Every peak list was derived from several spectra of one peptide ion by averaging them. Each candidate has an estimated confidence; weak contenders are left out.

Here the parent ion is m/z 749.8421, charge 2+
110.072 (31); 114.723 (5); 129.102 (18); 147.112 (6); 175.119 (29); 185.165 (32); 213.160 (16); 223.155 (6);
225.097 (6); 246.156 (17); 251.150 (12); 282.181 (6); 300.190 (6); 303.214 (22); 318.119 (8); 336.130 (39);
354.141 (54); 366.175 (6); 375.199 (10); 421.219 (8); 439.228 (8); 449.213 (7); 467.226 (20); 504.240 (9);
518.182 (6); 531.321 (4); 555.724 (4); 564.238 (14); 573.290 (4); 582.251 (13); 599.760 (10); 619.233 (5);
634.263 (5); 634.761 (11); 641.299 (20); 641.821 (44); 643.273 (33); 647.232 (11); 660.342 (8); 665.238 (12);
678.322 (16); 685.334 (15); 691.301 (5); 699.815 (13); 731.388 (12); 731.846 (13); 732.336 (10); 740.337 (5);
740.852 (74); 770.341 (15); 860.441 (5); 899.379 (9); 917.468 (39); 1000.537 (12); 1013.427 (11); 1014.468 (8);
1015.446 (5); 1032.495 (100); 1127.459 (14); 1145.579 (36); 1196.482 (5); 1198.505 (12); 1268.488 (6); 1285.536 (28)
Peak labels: 175.119 (y1+) | 375.199 (y3+) | 504.240 (y4+) | 641.299 (y5+) | 770.341 (y6+) | 899.379 (y7+) | 1013.427 (y8+) | 213.160 (b2+) | 300.190 (b3+) | 555.724 (y9-H2O++) | 634.761 (y11-H2O++) | 691.301 (y12-H2O++) | 282.181 (b3-H2O+) | 185.165 (a2+) | 110.072 (imm. H)
Possible identities:
1. VLSAN[Deamidated]NEEHEAER (95%)
2. VLSANN[Deamidated]EEHEAER (5%)
The doubt is over which residue is modified.
Modifications: deamidation on N5 | Calculated mass: 1497.6696 Da | Source protein: ATP-dependent DNA helicase Rep (rep, P09980) | Position in protein: 314-326

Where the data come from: The sample is from Escherichia coli. Ion dissociation was performed by HCD.